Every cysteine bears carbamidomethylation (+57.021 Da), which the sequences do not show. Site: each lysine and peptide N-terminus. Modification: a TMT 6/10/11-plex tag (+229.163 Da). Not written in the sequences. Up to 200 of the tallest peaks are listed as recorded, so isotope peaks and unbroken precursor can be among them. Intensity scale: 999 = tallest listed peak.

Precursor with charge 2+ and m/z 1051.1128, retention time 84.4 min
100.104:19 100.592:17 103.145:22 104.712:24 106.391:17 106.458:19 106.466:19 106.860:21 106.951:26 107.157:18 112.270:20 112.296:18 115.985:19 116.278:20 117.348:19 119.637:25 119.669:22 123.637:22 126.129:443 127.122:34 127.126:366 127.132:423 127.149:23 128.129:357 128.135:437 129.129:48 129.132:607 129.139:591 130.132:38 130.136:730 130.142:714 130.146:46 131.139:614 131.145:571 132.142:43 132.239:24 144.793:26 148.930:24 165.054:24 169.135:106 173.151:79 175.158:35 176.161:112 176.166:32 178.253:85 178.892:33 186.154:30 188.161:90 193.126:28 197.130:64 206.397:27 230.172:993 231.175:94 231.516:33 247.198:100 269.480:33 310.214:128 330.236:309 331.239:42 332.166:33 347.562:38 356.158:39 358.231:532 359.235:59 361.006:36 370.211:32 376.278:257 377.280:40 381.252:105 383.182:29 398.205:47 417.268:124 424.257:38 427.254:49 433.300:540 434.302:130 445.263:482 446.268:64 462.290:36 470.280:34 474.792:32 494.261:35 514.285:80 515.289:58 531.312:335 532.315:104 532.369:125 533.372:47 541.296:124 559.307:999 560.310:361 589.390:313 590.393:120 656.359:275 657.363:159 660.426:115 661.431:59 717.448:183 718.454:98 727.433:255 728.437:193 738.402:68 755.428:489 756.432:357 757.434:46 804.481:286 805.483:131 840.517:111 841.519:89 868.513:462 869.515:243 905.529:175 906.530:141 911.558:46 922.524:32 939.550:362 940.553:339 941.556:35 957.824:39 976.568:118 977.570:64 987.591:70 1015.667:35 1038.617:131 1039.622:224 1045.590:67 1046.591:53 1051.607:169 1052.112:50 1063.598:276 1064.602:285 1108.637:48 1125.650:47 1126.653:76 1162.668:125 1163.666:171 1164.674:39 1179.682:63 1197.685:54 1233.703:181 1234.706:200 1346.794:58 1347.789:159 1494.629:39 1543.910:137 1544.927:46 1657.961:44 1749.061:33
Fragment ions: 376.278: y1, 433.300: y2, 532.369: y3, 589.390: y4, 660.426: y5, 717.448: y6, 804.481: y7, 905.529: y8, 976.568: y9, 1063.598: y10, 1162.668: y11, 1233.703: y12, 1346.794: y13, 358.231: b1, 445.263: b2, 559.307: b3, 656.359: b4, 755.428: b5, 868.513: b6, 939.550: b7, 1038.617: b8, 1125.650: b9, 1045.590: y10-H2O, 427.254: b2-H2O, 541.296: b3-H2O, 738.402: b5-NH3, 922.524: b7-NH3, 330.236: a1, 417.268: a2, 531.312: a3, 727.433: a5, 840.517: a6, 911.558: a7, 169.135: internal PV-CO, 197.130: internal PV, 310.214: internal PVL, 381.252: internal PVLA, 398.205: internal SNPV, 424.257: internal NPVL, 230.172: cleaved tag, 126.129: reporter, 127.122: reporter, 127.126: reporter, 127.132: reporter, 128.129: reporter, 128.135: reporter, 129.129: reporter, 129.132: reporter, 129.139: reporter, 130.132: reporter, 130.136: reporter, 130.142: reporter, 130.146: reporter, 131.139: reporter, 131.145: reporter, 132.142: reporter isotope, 231.175: cleaved tag isotope, 331.239: a1 isotope, 359.235: b1 isotope, 377.280: y1 isotope, 434.302: y2 isotope, 446.268: b2 isotope, 532.315: a3 isotope, 533.372: y3 isotope, 560.310: b3 isotope, 590.393: y4 isotope, 657.363: b4 isotope, 661.431: y5 isotope, 718.454: y6 isotope, 728.437: a5 isotope, 756.432: b5 isotope, 757.434: b5 2nd isotope, 805.483: y7 isotope, 841.519: a6 isotope, 869.515: b6 isotope, 906.530: y8 isotope, 940.553: b7 isotope, 941.556: b7 2nd isotope, 977.570: y9 isotope, 1046.591: y10-H2O isotope, 1064.602: y10 isotope, 1163.666: y11 isotope, 1164.674: y11 2nd isotope, 1234.706: y12 isotope
Plausible peptides:
1. QSNPVLAVSATSGAGVGK, 99%
Mods: only the fixed ones
Elemental formula: C85[13C]8H159N23[15N]2O29
Precursor error: +7.9 ppm
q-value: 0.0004
Species: Desulfitobacterium hafniense
Residues the ladder does not order: none

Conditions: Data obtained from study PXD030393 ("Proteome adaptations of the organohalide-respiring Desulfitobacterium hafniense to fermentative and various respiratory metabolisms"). The analysed material came from Desulfitobacterium hafniense DCB-2. Conditions of this sample: strain: DCB-2; material: cells; extract: OFF-Gel peptide fraction; fraction: 12. Digest: trypsin. Fragment spectra were generated by HCD and measured on Orbitrap Fusion Lumos.